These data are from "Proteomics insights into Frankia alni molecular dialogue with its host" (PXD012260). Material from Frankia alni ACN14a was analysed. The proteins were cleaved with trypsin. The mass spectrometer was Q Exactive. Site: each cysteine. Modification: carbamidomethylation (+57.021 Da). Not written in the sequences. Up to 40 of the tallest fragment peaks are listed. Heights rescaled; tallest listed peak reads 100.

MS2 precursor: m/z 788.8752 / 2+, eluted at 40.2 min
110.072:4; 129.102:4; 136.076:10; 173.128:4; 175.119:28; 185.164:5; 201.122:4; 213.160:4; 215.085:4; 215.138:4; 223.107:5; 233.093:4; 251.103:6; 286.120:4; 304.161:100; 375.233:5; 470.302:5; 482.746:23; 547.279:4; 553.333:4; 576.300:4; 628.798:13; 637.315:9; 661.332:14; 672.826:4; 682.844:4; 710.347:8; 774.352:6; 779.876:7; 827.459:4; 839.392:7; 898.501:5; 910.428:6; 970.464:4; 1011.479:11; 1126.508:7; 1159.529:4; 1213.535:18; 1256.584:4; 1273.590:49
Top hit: MTAPPDLREFDER
Confidence in the match: confident, 99%
Alternative assignments: -
Molecular formula: C67H105N19O23S | Calculated monoisotopic mass: 1575.7351 Da | Precursor mass error: +0.4 ppm | Backbone bonds with an ion: 6 of 12 | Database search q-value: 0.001 | Protein: ATP-dependent protease, Hsp 100, part of multi-chaperone system with DnaK, DnaJ, and GrpE (clpB, Q0RB85) | Position in protein: 412-424 | Organism: Frankia alni | Observed mass: 1575.736 Da
Peak assignments: 304.161: y2, 1273.590: b11, 175.119: y1, 482.746: y7++, 628.798: y10-NH3++, 1011.479: b9, 637.315: y10++, 779.876: precursor-H2O++, 1256.584: b11-NH3, 233.093: b2, 286.120: b3-H2O, 215.085: b2-H2O, 1159.529: y9-NH3, 672.826: y11++
Likely also present: YSISDTAEYGDVTR [z=2] - 251.103: b2, 375.233: y3, 710.347: y6, 839.392: y7, 910.428: y8, 1126.508: y10, 1213.535: y11